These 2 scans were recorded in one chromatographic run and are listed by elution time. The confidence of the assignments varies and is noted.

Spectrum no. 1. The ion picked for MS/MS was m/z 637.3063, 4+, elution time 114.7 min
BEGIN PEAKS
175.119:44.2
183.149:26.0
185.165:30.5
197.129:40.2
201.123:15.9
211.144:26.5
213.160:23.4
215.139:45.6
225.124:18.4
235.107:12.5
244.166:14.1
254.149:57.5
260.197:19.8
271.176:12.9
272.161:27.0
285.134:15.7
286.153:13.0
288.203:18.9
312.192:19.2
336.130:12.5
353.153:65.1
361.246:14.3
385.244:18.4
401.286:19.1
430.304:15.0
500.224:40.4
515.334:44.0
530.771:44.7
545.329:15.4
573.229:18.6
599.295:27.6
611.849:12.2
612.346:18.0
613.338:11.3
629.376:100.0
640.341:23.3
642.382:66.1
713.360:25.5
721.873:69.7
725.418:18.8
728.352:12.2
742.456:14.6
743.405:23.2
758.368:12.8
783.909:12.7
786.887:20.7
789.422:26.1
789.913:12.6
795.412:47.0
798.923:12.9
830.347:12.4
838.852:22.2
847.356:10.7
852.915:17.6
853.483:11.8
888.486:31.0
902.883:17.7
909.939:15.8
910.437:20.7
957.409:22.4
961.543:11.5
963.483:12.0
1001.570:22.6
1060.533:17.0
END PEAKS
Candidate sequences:
  TNHFVEGGDFGN[Deamidated]REDQINNLLR | strong
Modifications: deamidation on N12; Calculated monoisotopic mass: 2545.1946 Da; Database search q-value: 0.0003; Organism: Caenorhabditis elegans; Precursor neutral mass: 2545.196 Da
Annotated peaks: 175.12: y1; 271.18: y2-NH3; 285.13: HF internal; 286.15: RE internal; 288.20: y2; 336.13: b3-NH3; 353.15: b3; 401.29: y3; 500.22: b4; 515.33: y4; 599.30: b5; 612.35: y5-NH3; 629.38: y5; 713.36: y12-NH3^2; 721.87: y12^2; 725.42: y6-NH3; 742.46: y6; 786.89: y13-NH3^2; 795.41: y13^2; 830.35: b15-NH3^2; 838.85: b15^2; 852.92: y14^2; 853.48: y7-NH3; 902.88: b16^2; 909.94: y16^2; 910.44: y16^2 iso1; 957.41: b9

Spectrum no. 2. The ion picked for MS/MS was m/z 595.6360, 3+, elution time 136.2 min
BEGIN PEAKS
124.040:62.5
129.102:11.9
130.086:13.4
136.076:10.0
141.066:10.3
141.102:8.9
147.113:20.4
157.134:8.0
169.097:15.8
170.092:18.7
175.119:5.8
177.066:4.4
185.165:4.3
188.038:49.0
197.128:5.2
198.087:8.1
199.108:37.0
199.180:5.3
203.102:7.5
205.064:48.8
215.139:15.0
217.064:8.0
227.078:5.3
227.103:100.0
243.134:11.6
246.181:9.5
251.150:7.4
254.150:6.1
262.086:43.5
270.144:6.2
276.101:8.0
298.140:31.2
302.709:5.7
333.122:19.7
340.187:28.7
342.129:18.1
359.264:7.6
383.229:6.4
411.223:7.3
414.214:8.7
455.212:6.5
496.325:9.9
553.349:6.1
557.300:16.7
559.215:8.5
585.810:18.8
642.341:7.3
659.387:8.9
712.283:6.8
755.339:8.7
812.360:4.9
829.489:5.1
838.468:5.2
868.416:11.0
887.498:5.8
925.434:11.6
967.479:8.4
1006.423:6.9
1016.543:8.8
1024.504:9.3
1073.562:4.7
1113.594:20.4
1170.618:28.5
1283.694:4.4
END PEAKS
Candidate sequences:
  GM[Oxidation]APELPE[Carbamidomethyl]DLYHLVK | very weak
  GM[Oxidation]APE[Carbamidomethyl]LPEDLYHLVK | very weak
The doubt is over which residue is modified.
Precursor neutral mass: 1783.886 Da
Annotated peaks under the best match: 129.10: y1-H2O; 130.09: y1-NH3; 136.08: immonium Y; 141.07: b2-CH4SO; 147.11: y1; 177.07: a2; 205.06: b2; 246.18: y2; 276.10: b3; 298.14: APE internal; 340.19: PEL internal; 359.26: y3; 411.22: APEL internal; 414.21: LYH internal; 496.33: y4; 585.81: y9^2; 659.39: y5; 812.36: PE[Carbamidomethyl]DLYH internal; 887.50: y7; 1073.56: y8; 1170.62: y9; 1283.69: y10

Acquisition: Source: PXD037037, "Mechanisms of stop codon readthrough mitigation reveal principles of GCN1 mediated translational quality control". The study's record names Caenorhabditis elegans and Homo sapiens. Digested with trypsin. The instrument was Q Exactive HF, and the fragmentation method was HCD.